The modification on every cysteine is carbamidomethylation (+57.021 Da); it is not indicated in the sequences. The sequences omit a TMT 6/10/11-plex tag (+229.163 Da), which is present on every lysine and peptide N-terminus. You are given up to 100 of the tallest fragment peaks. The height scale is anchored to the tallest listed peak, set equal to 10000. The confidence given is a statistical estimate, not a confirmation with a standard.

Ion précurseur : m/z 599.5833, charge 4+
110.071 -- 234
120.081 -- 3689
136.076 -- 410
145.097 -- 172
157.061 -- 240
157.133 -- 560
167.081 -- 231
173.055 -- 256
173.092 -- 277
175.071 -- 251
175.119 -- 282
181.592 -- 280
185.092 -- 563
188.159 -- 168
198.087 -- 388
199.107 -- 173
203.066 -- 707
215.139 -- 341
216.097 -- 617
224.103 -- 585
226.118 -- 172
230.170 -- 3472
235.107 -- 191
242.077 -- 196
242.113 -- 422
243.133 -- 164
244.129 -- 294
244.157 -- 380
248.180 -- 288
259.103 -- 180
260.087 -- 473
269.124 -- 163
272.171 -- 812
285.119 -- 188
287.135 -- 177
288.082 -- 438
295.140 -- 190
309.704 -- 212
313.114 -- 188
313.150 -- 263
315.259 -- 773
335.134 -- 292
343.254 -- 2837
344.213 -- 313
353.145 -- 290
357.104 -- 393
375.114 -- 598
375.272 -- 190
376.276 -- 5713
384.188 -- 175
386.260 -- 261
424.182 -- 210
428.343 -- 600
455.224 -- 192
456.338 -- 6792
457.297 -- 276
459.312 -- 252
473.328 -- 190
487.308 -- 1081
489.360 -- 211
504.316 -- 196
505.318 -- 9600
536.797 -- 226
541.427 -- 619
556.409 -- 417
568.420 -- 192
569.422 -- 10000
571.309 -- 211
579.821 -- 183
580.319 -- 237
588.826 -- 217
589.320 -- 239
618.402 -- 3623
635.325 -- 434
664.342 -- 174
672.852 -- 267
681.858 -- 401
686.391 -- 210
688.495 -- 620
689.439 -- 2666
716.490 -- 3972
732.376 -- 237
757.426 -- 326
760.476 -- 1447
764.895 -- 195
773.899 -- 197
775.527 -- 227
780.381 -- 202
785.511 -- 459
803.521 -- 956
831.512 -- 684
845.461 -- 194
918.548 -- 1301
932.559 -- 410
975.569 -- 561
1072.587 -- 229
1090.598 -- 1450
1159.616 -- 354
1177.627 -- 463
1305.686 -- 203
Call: LLLFSDGN(+0.98)SQGTTAAAIEK
Estimated confidence: almost certain
Formula: C100[13C]8H177N23[15N]2O35
Mass error: -0.3 ppm
Matched intensity: 83%
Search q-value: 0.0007
Order not fixed by the main ion series: G11-T12
Annotation: F immonium at 120.081, internal TA-CO at 145.097, internal DG at 173.055, internal TA at 173.092, internal SD-CO at 175.071, internal SQ-H2O at 198.087, internal SD at 203.066, internal IE-CO at 215.139, internal SQ at 216.097, internal TAA-H2O at 226.118, tag ion at 230.170, internal FS at 235.107, internal SDG-H2O at 242.077, internal IE at 243.133, internal TAA at 244.129, y(2)-H2O^2+ at 244.157, internal SDG at 260.087, internal QGT-H2O at 269.124, internal QGT at 287.135, internal DGN(+0.98) at 288.082, y(3)^2+ at 309.704, a(1) at 315.259, b(1) at 343.254, internal SDGN(+0.98) at 375.114, y(1) at 376.276, a(2) at 428.343, b(2) at 456.338, y(2)-H2O at 487.308, y(2) at 505.318, a(3) at 541.427, b(3) at 569.422, y(3) at 618.402, a(4) at 688.495, y(4) at 689.439, b(4) at 716.490, y(5) at 760.476, a(5) at 775.527, b(5)-H2O at 785.511, b(5) at 803.521, y(6) at 831.512, b(6) at 918.548, y(7) at 932.559, b(7) at 975.569, b(8)-H2O at 1072.587, b(8) at 1090.598, b(9)-H2O at 1159.616, b(9) at 1177.627, b(10) at 1305.686

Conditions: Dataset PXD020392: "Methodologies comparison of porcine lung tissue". This sample is of Sus scrofa domesticus origin. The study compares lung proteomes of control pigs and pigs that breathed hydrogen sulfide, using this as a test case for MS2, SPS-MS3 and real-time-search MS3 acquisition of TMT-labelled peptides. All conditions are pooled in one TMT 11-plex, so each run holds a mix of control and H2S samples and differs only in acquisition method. The sample: material: lung tissue; tmt mix: control and hydrogen sulfide inhalation lung samples; fraction: fraction 4. Proteolysis was carried out with trypsin. MS/MS on Orbitrap Fusion Lumos, fragmentation by HCD.